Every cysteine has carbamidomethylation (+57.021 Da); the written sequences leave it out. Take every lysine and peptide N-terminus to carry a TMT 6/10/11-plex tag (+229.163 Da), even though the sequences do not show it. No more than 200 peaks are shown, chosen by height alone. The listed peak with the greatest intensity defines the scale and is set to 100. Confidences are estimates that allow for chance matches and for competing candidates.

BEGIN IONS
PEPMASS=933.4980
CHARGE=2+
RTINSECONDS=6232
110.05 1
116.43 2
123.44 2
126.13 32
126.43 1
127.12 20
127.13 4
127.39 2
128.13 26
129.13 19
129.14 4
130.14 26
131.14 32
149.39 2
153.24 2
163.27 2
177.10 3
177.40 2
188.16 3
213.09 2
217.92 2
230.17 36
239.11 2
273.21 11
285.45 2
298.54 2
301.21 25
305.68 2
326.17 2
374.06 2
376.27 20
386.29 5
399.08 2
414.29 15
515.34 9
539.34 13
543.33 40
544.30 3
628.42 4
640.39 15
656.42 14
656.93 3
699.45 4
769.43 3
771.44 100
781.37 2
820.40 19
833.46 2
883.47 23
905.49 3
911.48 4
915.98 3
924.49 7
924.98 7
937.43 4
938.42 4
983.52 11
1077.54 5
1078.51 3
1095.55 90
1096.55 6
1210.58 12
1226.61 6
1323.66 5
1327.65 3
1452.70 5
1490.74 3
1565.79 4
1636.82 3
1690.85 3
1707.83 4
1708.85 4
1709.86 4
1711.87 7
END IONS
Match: ALELDPDNETYK
Estimated confidence: almost certain
Modified residues: only the fixed ones | Molecular formula: C77[13C]8H134N16[15N]2O28 | Mass error: -0.5 ppm | Explained intensity: 84% | Bond coverage: 10 of 11 | Protein: Small glutamine-rich tetratricopeptide repeat-containing protein alpha (SGTA, M3WN94) | Protein positions: 206-217 | Taxon: Felis catus
What each peak is: reporter ion (126.13), reporter ion (127.12), reporter ion (127.13), reporter ion (128.13), reporter ion (129.13), reporter ion (129.14), reporter ion (130.14), reporter ion (131.14), int. DP (213.09), cleaved tag (230.17), a1 (273.21), b1 (301.21), int. LDP (326.17), y1 (376.27), a2 (386.29), b2 (414.29), a3 (515.34), y2 (539.34), b3 (543.33), a4 (628.42), y3 (640.39), b4 (656.42), y4 (769.43), b5 (771.44), y5 (883.47), p-H2O++ (924.49), b7 (983.52), y7-H2O (1077.54), y7 (1095.55), y7 M+1 (1096.55), y8 (1210.58), b9 (1226.61), y9 (1323.66), b10 (1327.65), y10 (1452.70), y11 (1565.79)

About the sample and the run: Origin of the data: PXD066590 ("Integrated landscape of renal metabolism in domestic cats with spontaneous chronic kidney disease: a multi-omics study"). organism=Felis catus. The study profiles metabolic reprogramming in the kidneys of domestic cats with spontaneous chronic kidney disease, comparing healthy controls, early-stage (IRIS 1/2) and late-stage (IRIS 3/4) CKD. Renal cortex and medulla proteomes were measured with TMT 6-plex multiplexing, with pooled reference channels in every set, alongside serum metabolomics and tissue RNA-seq. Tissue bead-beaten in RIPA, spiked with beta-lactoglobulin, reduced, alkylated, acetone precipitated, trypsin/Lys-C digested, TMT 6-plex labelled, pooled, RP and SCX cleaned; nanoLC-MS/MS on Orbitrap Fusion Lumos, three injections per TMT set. Proteolysis was carried out with trypsin. Data were collected on Orbitrap Fusion Lumos.